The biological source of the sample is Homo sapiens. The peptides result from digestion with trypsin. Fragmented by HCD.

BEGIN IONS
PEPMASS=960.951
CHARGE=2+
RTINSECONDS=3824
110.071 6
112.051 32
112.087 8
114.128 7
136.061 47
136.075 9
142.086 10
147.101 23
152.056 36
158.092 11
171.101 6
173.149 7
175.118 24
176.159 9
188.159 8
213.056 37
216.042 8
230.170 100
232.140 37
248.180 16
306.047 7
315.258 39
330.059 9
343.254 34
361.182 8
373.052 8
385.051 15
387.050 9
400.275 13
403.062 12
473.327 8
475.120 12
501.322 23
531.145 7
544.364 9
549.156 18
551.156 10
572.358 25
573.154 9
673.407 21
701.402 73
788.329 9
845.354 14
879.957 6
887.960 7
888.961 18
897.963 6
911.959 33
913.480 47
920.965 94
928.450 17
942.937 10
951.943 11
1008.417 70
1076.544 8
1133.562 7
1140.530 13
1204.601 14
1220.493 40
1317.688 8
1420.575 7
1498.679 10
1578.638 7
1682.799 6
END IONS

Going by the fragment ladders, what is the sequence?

Precursor: m/z 960.951; charge: 2+; neutral mass: 1919.887 Da.

Reading from the C-terminal end, the y series starts at water plus a proton (19.018):
y1 175.118: +156.100 = R
y2 232.140: +57.022 = G
y3 361.182: +129.042 = E
y? 788.329: +427.147 = unidentified residues
y? 845.354: +57.025 = G
y? 1008.417: +163.063 = Y
y? 1220.493: +212.076 = possibly D + P
y? 1420.575: +200.082 = possibly A + E
y? 1578.638: +158.063 = possibly A + S, or G + T
MH+ minus the last y ion: 342.26 = L/I with the terminal +229.16

The b ions, taken from the N-terminus, build up from a proton (1.007):
b1 343.254: +342.247 = L/I with the terminal +229.16
b2 400.275: +57.021 = G
b3 501.322: +101.047 = T
b4 572.358: +71.036 = A
b5 701.402: +129.044 = E
b7 913.480: +212.078 = possibly D + P
b8 1076.544: +163.064 = Y
b9 1133.562: +57.018 = G
b10 1204.601: +71.039 = A
b11 1317.688: +113.087 = L/I

Joining the ladders at b 1317.688 and y 361.182: 243.03 = Y(+79.97)

Partial sequence: (+229.16)-LGTAE[212.078 Da]YGALY(+79.97)EGR. Read L as L or I.

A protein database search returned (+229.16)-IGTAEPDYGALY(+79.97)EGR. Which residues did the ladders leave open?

Gap 212.078 -> PD (212.080)
The peptide's calculated mass is 1919.887 Da.

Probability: 0.99
Labelled peaks: y1 175.118 | y2 232.140 | y3 361.182 | y6 788.329 | y7 845.354 | y8 1008.417 | y10 1220.493 | y12 1420.575 | y14 1578.638 | b1 343.254 | b2 400.275 | b3 501.322 | b4 572.358 | b5 701.402 | b7 913.480 | b8 1076.544 | b9 1133.562 | b10 1204.601 | b11 1317.688 | y1-NH3 158.092 | a1 315.258 | a3 473.327 | a4 544.364 | a5 673.407 | p-H3PO4 2+ 911.959 | p-H2O 2+ 951.943 | Imm-R-NH3 112.087 | Imm-Y 136.075 | Imm-Y(ph) 216.042 | tag ion 230.170